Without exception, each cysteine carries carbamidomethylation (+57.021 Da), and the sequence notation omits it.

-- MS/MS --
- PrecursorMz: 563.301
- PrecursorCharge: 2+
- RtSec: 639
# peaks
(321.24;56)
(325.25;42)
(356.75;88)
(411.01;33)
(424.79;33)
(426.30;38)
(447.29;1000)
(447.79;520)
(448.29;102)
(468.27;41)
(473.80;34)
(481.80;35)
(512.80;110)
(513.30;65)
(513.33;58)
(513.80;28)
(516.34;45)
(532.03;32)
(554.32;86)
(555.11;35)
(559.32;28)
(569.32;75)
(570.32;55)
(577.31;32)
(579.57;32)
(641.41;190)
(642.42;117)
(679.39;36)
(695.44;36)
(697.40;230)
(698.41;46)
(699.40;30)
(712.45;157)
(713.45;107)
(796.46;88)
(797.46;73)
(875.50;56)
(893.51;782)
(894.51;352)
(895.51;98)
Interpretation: TMPVKTSKAY
Estimated probability: 0.99
Modified residues: none | Elemental formula: C50H84N12O15S | Monoisotopic mass: 1124.5900 Da | Share of listed intensity explained: 61% | Backbone bonds with an ion: 6 of 9 | Organism: Homo sapiens | Observed mass: 1124.587 Da | Order not fixed by the main ion series: S7-Y10
Interpreted peaks: 468.27 [y4+], 569.32 [y5+], 697.40 [y6+], 796.46 [y7+], 893.51 [y8+], 447.29 [y8++], 512.80 [y9++], 679.39 [y6-H2O+], 875.50 [y8-H2O+], 641.41 [b6-NH3+], 554.32 [parent-H2O++], 698.41 [y6+ 13C], 894.51 [y8+ 13C]

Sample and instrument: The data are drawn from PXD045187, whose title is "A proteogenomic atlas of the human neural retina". Sample source (organism): Homo sapiens. Experimental condition: material: neural retina; clinical group: healthy (no visual impairment). The proteins were cleaved with chymotrypsin. Spectrometer: timsTOF Pro 2. Fragment m/z values are accurate only to about 0.5.